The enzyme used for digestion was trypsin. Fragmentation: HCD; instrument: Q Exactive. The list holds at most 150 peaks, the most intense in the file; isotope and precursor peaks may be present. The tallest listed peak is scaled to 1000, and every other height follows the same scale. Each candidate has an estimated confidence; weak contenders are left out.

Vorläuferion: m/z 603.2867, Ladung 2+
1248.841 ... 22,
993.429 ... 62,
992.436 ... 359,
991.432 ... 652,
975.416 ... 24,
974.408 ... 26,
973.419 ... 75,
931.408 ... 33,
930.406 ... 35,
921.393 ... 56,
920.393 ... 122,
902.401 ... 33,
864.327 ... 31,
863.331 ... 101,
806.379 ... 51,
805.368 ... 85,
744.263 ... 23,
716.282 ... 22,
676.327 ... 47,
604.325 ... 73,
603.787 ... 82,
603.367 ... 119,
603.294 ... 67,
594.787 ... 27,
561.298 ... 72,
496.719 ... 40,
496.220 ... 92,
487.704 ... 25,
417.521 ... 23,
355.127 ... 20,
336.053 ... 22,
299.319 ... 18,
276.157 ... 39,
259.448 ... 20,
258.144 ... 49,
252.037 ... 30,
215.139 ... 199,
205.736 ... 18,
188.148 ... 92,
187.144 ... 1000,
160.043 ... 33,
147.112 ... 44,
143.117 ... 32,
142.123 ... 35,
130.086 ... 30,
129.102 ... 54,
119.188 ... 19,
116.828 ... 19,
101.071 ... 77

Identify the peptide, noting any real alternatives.
TIADEDREEK
Confidence in the match: very strong

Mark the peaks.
[(129.10, "y1-H2O"), (130.09, "y1-NH3"), (147.11, "y1"), (187.14, "a2"), (188.15, "a2 iso1"), (215.14, "b2"), (258.14, "y2-H2O"), (276.16, "y2"), (487.70, "y8-NH3++"), (496.22, "y8++"), (496.72, "y8++ iso1"), (561.30, "y4"), (676.33, "y5"), (805.37, "y6"), (920.39, "y7"), (921.39, "y7 iso1"), (930.41, "b8"), (931.41, "b8 iso1"), (973.42, "y8-H2O"), (974.41, "y8-NH3"), (975.42, "y8-NH3 iso1"), (991.43, "y8"), (992.44, "y8 iso1")]

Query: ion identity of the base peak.
m/z 187.144 corresponds to a2, i.e. the first 2 residues (TI), charge 1+, minus CO.

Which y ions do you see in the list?
y1, y2, y4, y5, y6, y7 and y8.